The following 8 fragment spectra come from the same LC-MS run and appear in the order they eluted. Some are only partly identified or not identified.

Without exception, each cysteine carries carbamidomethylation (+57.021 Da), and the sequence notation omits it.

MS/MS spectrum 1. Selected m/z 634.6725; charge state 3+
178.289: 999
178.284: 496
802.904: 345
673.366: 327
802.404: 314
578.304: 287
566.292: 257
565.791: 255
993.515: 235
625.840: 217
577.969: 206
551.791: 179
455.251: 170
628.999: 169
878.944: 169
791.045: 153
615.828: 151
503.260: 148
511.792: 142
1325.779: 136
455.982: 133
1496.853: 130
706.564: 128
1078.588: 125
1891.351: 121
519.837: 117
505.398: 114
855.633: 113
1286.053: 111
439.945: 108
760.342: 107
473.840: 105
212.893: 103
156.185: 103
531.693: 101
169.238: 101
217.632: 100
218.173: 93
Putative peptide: GLKGGHSGGEIHVGLGNANK [high, 90%]
Peak annotations:
178.289: 999 [?]
178.284: 496 [?]
802.904: 345 [y17 2+ 13C]
673.366: 327 [y7]
802.404: 314 [y17 2+]
578.304: 287 [y18 3+ 13C]
566.292: 257 [b12 2+ 13C]
565.791: 255 [b12 2+]
993.515: 235 [b11]
625.840: 217 [?]
577.969: 206 [y18 3+]
551.791: 179 [?]
455.251: 170 [y9 2+]
628.999: 169 [prec-NH3 3+]
878.944: 169 [?]
791.045: 153 [?]
615.828: 151 [?]
503.260: 148 [y5]
511.792: 142 [y10 2+]
1325.779: 136 [?]
455.982: 133 [?]
1496.853: 130 [?]
706.564: 128 [?]
1078.588: 125 [?]
1891.351: 121 [?]
519.837: 117 [?]
505.398: 114 [?]
855.633: 113 [?]
1286.053: 111 [?]
439.945: 108 [?]
760.342: 107 [?]
473.840: 105 [?]
212.893: 103 [?]
156.185: 103 [?]
531.693: 101 [?]
169.238: 101 [?]
217.632: 100 [?]
218.173: 93 [?]

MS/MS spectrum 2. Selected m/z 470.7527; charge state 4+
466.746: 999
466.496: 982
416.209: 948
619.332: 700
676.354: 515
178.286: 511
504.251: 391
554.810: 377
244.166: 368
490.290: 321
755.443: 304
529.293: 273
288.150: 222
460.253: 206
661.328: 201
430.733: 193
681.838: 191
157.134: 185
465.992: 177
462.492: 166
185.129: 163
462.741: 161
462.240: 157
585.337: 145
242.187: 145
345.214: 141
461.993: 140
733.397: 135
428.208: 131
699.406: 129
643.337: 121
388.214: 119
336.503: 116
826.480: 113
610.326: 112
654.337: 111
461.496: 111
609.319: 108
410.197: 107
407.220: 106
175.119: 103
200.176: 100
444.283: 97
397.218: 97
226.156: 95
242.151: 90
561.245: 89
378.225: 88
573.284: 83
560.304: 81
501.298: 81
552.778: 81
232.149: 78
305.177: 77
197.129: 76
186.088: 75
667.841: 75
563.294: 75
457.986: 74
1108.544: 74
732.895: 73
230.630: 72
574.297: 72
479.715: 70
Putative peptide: RMQLNEELRHEVTPK [very high, 99%]
Peak annotations:
466.746: 999 [prec-NH3 4+ 13C]
466.496: 982 [prec-NH3 4+]
416.209: 948 [b3]
619.332: 700 [y10 2+]
676.354: 515 [y11 2+]
178.286: 511 [?]
504.251: 391 [?]
554.810: 377 [y9 2+]
244.166: 368 [y2]
490.290: 321 [y8 2+]
755.443: 304 [?]
529.293: 273 [b4]
288.150: 222 [b2]
460.253: 206 [?]
661.328: 201 [?]
430.733: 193 [?]
681.838: 191 [?]
157.134: 185 [?]
465.992: 177 [?]
462.492: 166 [?]
185.129: 163 [?]
462.741: 161 [?]
462.240: 157 [?]
585.337: 145 [?]
242.187: 145 [?]
345.214: 141 [y3]
461.993: 140 [?]
733.397: 135 [?]
428.208: 131 [?]
699.406: 129 [?]
643.337: 121 [b5]
388.214: 119 [a3]
336.503: 116 [?]
826.480: 113 [?]
610.326: 112 [y10-H2O 2+]
654.337: 111 [b10 2+]
461.496: 111 [?]
609.319: 108 [?]
410.197: 107 [?]
407.220: 106 [?]
175.119: 103 [?]
200.176: 100 [?]
444.283: 97 [y4]
397.218: 97 [?]
226.156: 95 [y2-H2O]
242.151: 90 [internal-QL]
561.245: 89 [?]
378.225: 88 [?]
573.284: 83 [?]
560.304: 81 [?]
501.298: 81 [a4]
552.778: 81 [?]
232.149: 78 [?]
305.177: 77 [?]
197.129: 76 [?]
186.088: 75 [?]
667.841: 75 [y11-NH3 2+]
563.294: 75 [?]
457.986: 74 [?]
1108.544: 74 [?]
732.895: 73 [y12 2+]
230.630: 72 [?]
574.297: 72 [?]
479.715: 70 [?]

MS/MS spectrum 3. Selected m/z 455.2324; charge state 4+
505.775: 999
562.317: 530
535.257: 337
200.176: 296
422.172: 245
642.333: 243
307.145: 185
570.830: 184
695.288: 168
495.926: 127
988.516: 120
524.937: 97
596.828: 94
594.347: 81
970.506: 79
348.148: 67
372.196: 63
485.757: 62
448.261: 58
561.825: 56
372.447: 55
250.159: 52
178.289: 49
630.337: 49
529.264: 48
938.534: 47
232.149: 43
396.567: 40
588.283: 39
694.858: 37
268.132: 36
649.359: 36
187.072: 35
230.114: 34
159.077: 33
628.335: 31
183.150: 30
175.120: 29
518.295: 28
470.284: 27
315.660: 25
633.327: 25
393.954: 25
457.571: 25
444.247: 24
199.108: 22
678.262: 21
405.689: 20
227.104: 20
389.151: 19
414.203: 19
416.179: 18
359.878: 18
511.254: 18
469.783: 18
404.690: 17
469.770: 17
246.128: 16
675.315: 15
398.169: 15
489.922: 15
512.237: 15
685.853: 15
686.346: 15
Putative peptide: RLEARPTADLCIDCK [high, 90%]
Peak annotations:
505.775: 999 [b9 2+]
562.317: 530 [b10 2+]
535.257: 337 [y4]
200.176: 296 [?]
422.172: 245 [y3]
642.333: 243 [b11 2+]
307.145: 185 [y2]
570.830: 184 [?]
695.288: 168 [y5]
495.926: 127 [?]
988.516: 120 [?]
524.937: 97 [?]
596.828: 94 [?]
594.347: 81 [?]
970.506: 79 [?]
348.148: 67 [y5 2+]
372.196: 63 [?]
485.757: 62 [?]
448.261: 58 [b8 2+]
561.825: 56 [?]
372.447: 55 [?]
250.159: 52 [?]
178.289: 49 [?]
630.337: 49 [?]
529.264: 48 [?]
938.534: 47 [?]
232.149: 43 [?]
396.567: 40 [?]
588.283: 39 [?]
694.858: 37 [?]
268.132: 36 [y4 2+]
649.359: 36 [?]
187.072: 35 [internal-AD]
230.114: 34 [?]
159.077: 33 [internal-AD-CO]
628.335: 31 [?]
183.150: 30 [?]
175.120: 29 [?]
518.295: 28 [?]
470.284: 27 [?]
315.660: 25 [?]
633.327: 25 [b11-H2O 2+]
393.954: 25 [?]
457.571: 25 [?]
444.247: 24 [?]
199.108: 22 [internal-PT]
678.262: 21 [y5-NH3]
405.689: 20 [?]
227.104: 20 [?]
389.151: 19 [internal-DLC]
414.203: 19 [?]
416.179: 18 [?]
359.878: 18 [?]
511.254: 18 [?]
469.783: 18 [?]
404.690: 17 [y6 2+]
469.770: 17 [?]
246.128: 16 [?]
675.315: 15 [?]
398.169: 15 [?]
489.922: 15 [?]
512.237: 15 [?]
685.853: 15 [?]
686.346: 15 [?]

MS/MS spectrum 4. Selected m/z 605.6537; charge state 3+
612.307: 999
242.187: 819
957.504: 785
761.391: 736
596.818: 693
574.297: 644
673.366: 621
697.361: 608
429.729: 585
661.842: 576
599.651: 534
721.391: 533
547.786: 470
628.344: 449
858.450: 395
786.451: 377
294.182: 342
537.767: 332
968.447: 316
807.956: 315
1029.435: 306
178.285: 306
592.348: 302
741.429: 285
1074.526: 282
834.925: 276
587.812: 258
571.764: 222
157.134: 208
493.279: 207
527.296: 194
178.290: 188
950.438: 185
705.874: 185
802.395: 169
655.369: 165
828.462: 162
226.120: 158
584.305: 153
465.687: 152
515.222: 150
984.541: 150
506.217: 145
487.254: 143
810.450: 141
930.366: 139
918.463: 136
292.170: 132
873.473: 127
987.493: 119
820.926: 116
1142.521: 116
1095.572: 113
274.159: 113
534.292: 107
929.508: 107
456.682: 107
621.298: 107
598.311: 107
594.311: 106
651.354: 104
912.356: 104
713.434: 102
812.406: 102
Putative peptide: RLAGETLSEHEVAQFK [very high, 99%]
Peak annotations:
612.307: 999 [b11 2+]
242.187: 819 [?]
957.504: 785 [b9]
761.391: 736 [b14 2+]
596.818: 693 [?]
574.297: 644 [?]
673.366: 621 [?]
697.361: 608 [b13 2+]
429.729: 585 [y7 2+]
661.842: 576 [b12 2+]
599.651: 534 [prec-H2O 3+]
721.391: 533 [y6]
547.786: 470 [b10 2+]
628.344: 449 [b6]
858.450: 395 [y7]
786.451: 377 [?]
294.182: 342 [y2]
537.767: 332 [y9 2+]
968.447: 316 [?]
807.956: 315 [?]
1029.435: 306 [?]
178.285: 306 [?]
592.348: 302 [y5]
741.429: 285 [b7]
1074.526: 282 [y9]
834.925: 276 [b15 2+]
587.812: 258 [?]
571.764: 222 [?]
157.134: 208 [?]
493.279: 207 [y4]
527.296: 194 [b5]
178.290: 188 [?]
950.438: 185 [?]
705.874: 185 [?]
802.395: 169 [?]
655.369: 165 [?]
828.462: 162 [b8]
226.120: 158 [?]
584.305: 153 [?]
465.687: 152 [?]
515.222: 150 [?]
984.541: 150 [?]
506.217: 145 [?]
487.254: 143 [?]
810.450: 141 [b8-H2O]
930.366: 139 [?]
918.463: 136 [?]
292.170: 132 [?]
873.473: 127 [?]
987.493: 119 [y8]
820.926: 116 [y15-H2O 2+]
1142.521: 116 [?]
1095.572: 113 [?]
274.159: 113 [?]
534.292: 107 [?]
929.508: 107 [a9]
456.682: 107 [?]
621.298: 107 [?]
598.311: 107 [?]
594.311: 106 [y10 2+]
651.354: 104 [?]
912.356: 104 [?]
713.434: 102 [a7]
812.406: 102 [?]

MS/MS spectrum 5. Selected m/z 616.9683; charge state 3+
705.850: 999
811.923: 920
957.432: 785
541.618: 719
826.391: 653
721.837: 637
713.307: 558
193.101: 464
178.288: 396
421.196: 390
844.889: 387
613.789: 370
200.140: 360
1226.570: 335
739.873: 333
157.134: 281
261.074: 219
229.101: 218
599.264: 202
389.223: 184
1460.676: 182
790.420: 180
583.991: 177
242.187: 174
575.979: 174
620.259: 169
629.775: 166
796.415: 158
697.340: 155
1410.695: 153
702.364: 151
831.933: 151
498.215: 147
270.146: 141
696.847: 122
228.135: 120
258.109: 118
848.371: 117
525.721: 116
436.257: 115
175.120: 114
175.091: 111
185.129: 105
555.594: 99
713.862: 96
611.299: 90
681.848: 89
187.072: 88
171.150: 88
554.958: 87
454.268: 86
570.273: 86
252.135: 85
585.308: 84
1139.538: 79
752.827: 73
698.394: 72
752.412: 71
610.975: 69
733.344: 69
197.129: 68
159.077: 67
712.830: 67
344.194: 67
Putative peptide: not identified

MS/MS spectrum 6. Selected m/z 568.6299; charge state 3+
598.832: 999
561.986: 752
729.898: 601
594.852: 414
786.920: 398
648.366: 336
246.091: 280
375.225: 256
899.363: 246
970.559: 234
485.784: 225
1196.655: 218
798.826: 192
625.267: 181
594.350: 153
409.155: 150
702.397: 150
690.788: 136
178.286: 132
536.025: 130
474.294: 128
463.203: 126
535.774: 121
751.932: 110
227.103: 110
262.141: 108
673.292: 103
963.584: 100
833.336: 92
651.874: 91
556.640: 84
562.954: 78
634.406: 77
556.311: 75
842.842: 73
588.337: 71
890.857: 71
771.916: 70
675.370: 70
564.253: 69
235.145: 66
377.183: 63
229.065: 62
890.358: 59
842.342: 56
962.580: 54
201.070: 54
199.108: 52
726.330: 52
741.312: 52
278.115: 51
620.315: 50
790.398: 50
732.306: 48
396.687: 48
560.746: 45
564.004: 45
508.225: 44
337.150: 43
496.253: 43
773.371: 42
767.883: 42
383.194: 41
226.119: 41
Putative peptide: MNYVPEPEKIEAGVK [high, 90%]
Peak annotations:
598.832: 999 [y11 2+]
561.986: 752 [?]
729.898: 601 [y13 2+]
594.852: 414 [?]
786.920: 398 [y14 2+]
648.366: 336 [y12 2+]
246.091: 280 [b2]
375.225: 256 [?]
899.363: 246 [?]
970.559: 234 [y9]
485.784: 225 [y9 2+]
1196.655: 218 [y11]
798.826: 192 [?]
625.267: 181 [?]
594.350: 153 [?]
409.155: 150 [b3]
702.397: 150 [?]
690.788: 136 [?]
178.286: 132 [?]
536.025: 130 [?]
474.294: 128 [?]
463.203: 126 [?]
535.774: 121 [?]
751.932: 110 [?]
227.103: 110 [?]
262.141: 108 [?]
673.292: 103 [?]
963.584: 100 [?]
833.336: 92 [?]
651.874: 91 [?]
556.640: 84 [?]
562.954: 78 [prec-NH3 3+]
634.406: 77 [?]
556.311: 75 [?]
842.842: 73 [?]
588.337: 71 [?]
890.857: 71 [?]
771.916: 70 [?]
675.370: 70 [?]
564.253: 69 [?]
235.145: 66 [?]
377.183: 63 [internal-NYV]
229.065: 62 [b2-NH3]
890.358: 59 [?]
842.342: 56 [?]
962.580: 54 [?]
201.070: 54 [?]
199.108: 52 [?]
726.330: 52 [?]
741.312: 52 [?]
278.115: 51 [?]
620.315: 50 [?]
790.398: 50 [?]
732.306: 48 [?]
396.687: 48 [?]
560.746: 45 [?]
564.004: 45 [?]
508.225: 44 [b4]
337.150: 43 [?]
496.253: 43 [?]
773.371: 42 [?]
767.883: 42 [?]
383.194: 41 [?]
226.119: 41 [?]
Probably co-isolated: TREGNDFYHEMTDSNVIDK, charge 4, m/z 568.51; its peaks: y2 at 262.14; y3 at 375.23; y4 at 474.29; y5 at 588.34; b6 at 673.29; y6 at 675.37; y7 at 790.40

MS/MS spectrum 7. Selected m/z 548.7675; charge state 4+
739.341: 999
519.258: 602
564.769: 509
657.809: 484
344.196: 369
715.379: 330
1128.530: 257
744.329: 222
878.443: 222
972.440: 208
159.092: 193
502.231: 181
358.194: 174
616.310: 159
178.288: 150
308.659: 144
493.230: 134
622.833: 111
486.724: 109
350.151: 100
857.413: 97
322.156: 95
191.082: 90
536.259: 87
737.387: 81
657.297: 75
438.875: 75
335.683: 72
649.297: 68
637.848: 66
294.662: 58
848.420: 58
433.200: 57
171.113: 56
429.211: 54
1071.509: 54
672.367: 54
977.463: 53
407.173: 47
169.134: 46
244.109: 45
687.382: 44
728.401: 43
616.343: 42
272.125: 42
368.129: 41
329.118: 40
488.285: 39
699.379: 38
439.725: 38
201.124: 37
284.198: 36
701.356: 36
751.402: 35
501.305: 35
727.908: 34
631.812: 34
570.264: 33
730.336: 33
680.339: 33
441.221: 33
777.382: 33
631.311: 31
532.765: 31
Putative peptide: KFENPVYWGVDLSSEHER [very high, 99%]
Peak annotations:
739.341: 999 [y12 2+]
519.258: 602 [b4]
564.769: 509 [y10 2+]
657.809: 484 [y11 2+]
344.196: 369 [?]
715.379: 330 [b6]
1128.530: 257 [y10]
744.329: 222 [y6]
878.443: 222 [b7]
972.440: 208 [y8]
159.092: 193 [imm. W]
502.231: 181 [b4-NH3]
358.194: 174 [b6 2+]
616.310: 159 [b5]
178.288: 150 [?]
308.659: 144 [b5 2+]
493.230: 134 [y12 3+]
622.833: 111 [?]
486.724: 109 [y8 2+]
350.151: 100 [internal-YW]
857.413: 97 [y7]
322.156: 95 [internal-YW-CO]
191.082: 90 [?]
536.259: 87 [y9 2+]
737.387: 81 [?]
657.297: 75 [y5]
438.875: 75 [y11 3+]
335.683: 72 [?]
649.297: 68 [y11-NH3 2+]
637.848: 66 [?]
294.662: 58 [?]
848.420: 58 [?]
433.200: 57 [?]
171.113: 56 [?]
429.211: 54 [y7 2+]
1071.509: 54 [y9]
672.367: 54 [?]
977.463: 53 [?]
407.173: 47 [internal-YWG]
169.134: 46 [?]
244.109: 45 [internal-WG]
687.382: 44 [a6]
728.401: 43 [?]
616.343: 42 [?]
272.125: 42 [internal-GVD]
368.129: 41 [?]
329.118: 40 [?]
488.285: 39 [?]
699.379: 38 [?]
439.725: 38 [b7 2+]
201.124: 37 [internal-LS]
284.198: 36 [?]
701.356: 36 [?]
751.402: 35 [?]
501.305: 35 [?]
727.908: 34 [?]
631.812: 34 [?]
570.264: 33 [y4]
730.336: 33 [y12-H2O 2+]
680.339: 33 [?]
441.221: 33 [y3]
777.382: 33 [?]
631.311: 31 [?]
532.765: 31 [b8 2+]

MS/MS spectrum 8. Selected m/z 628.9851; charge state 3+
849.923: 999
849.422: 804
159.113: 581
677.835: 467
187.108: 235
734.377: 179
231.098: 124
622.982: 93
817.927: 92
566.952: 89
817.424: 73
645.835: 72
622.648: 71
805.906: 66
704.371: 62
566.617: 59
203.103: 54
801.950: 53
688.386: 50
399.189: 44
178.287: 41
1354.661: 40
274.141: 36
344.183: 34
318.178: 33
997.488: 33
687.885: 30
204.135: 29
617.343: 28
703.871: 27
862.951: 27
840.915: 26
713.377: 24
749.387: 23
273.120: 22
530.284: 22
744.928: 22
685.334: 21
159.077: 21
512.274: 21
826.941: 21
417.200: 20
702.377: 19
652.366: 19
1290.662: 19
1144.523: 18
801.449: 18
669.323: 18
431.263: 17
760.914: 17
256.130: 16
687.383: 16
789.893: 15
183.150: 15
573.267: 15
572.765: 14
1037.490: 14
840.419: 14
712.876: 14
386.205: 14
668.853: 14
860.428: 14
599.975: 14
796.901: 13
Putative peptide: no confident match

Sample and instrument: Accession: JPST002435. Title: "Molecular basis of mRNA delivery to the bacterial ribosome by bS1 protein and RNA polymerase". Taxonomy: Escherichia coli. Recorded for this sample: fraction: peptide SEC fraction 10. Cleavage enzyme: trypsin. Instrument: Orbitrap Fusion Lumos; fragmentation: HCD.